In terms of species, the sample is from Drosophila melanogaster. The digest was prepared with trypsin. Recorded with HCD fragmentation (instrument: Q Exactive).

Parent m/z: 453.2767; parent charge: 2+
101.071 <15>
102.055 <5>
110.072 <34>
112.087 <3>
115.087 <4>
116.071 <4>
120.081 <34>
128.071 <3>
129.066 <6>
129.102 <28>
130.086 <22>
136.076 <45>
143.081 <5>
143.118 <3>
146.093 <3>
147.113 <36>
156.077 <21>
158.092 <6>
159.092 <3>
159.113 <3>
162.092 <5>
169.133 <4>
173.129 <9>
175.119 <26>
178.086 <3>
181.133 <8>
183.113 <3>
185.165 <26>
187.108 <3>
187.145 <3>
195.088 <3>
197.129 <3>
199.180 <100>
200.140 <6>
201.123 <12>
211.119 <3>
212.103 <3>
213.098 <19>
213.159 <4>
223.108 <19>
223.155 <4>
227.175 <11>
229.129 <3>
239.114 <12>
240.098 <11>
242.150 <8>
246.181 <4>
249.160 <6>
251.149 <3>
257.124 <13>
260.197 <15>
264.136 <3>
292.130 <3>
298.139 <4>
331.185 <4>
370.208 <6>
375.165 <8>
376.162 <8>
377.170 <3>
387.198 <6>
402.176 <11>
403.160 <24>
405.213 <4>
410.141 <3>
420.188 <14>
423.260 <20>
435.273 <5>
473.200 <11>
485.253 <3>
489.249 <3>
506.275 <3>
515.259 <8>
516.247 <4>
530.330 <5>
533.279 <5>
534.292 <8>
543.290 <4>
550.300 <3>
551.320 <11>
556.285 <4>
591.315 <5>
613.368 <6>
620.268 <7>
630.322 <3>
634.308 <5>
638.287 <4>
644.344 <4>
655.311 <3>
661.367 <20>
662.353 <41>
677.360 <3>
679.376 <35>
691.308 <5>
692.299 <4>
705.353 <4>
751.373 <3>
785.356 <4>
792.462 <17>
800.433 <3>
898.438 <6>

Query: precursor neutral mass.
M = (m/z − 1.00728) × 2 = 904.539 Da.

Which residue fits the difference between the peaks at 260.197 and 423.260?
A residue mass of 163.063, that of tyrosine (Y), matches the observed gap of 163.063.

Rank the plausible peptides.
{"LIQQYLK": "confident"}

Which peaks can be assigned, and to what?
imm Q (101.071); y1-H2O (129.102); y1-NH3 (130.086); imm Y (136.076); y1 (147.113); a2 (199.180); b2 (227.175); y2 (260.197); internal-IQQ (370.208); internal-QYL (405.213); internal-QQY (420.188); y3 (423.260); y4-NH3 (534.292); y4 (551.320); y5-NH3 (662.353); y5 (679.376); y6 (792.462)

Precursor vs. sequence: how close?
The mass error is +0.7 ppm, as the calculated m/z is 453.2764.